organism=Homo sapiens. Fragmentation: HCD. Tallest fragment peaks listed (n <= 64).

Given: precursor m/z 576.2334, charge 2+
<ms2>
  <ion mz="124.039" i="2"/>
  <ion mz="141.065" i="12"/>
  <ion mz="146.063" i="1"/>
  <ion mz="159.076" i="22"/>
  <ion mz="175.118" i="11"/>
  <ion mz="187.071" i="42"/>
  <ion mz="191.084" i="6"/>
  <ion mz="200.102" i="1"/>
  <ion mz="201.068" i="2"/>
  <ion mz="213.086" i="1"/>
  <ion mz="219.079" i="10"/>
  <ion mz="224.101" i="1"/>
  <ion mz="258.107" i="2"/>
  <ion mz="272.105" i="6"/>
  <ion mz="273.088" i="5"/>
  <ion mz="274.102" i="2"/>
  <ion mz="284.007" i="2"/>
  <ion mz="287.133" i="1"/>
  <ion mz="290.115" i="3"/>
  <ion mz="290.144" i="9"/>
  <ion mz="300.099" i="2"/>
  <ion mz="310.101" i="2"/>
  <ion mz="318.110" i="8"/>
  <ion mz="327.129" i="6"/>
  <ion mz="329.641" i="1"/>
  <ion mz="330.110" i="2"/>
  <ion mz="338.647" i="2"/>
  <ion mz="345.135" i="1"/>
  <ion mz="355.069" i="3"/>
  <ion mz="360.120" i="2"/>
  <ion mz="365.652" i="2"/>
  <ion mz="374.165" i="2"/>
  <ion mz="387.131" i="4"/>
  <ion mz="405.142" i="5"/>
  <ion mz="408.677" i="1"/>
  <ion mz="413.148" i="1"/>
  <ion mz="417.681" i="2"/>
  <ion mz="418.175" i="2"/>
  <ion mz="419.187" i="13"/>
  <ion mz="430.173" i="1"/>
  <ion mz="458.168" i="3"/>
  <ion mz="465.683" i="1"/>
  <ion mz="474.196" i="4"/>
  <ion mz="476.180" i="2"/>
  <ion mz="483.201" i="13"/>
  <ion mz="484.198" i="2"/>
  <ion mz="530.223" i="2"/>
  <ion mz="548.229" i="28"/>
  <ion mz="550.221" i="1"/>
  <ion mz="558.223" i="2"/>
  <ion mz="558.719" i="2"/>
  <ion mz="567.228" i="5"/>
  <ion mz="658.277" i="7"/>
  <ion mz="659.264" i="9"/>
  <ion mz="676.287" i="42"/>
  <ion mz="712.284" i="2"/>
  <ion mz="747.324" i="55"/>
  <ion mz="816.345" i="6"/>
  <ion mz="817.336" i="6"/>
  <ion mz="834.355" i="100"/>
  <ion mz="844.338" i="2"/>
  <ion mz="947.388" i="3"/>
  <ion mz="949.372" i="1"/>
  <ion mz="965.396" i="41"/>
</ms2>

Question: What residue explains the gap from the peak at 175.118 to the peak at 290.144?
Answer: The step is 115.026; aspartate (D) has residue mass 115.027 and matches it.

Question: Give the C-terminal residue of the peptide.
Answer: R = arginine.

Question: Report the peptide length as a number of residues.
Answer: Length: 10 residues.

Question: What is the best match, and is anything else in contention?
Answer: GEMSAQEEDR, probability 99%

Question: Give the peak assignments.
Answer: a(2)+ 159.076, y(1)+ 175.118, b(2)+ 187.071, MS-CO internal 191.084, AQ internal 200.102, MS-H2O internal 201.068, MS internal 219.079, QE internal 258.107, SAQ internal 287.133, a(3)+ 290.115, y(2)+ 290.144, b(3)-H2O+ 300.099, b(3)+ 318.110, y(5)-H2O++ 329.641, y(5)++ 338.647, y(6)-NH3++ 365.652, y(6)++ 374.165, b(4)-H2O+ 387.131, b(4)+ 405.142, y(7)-H2O++ 408.677, y(7)++ 417.681, MSAQ internal 418.175, y(3)+ 419.187, b(5)-H2O+ 458.168, y(8)-H2O++ 474.196, b(5)+ 476.180, y(8)++ 483.201, y(4)-H2O+ 530.223, y(4)+ 548.229, precursor-H2O++ 567.228, y(5)-H2O+ 658.277, y(5)-NH3+ 659.264, y(5)+ 676.287, y(6)+ 747.324, y(7)-H2O+ 816.345, y(7)-NH3+ 817.336, y(7)+ 834.355, y(8)-H2O+ 947.388, y(8)+ 965.396

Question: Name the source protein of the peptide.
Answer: Pescadillo homolog (PES1, O00541), residues 304 to 313.

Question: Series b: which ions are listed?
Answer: b2, b3, b4 and b5.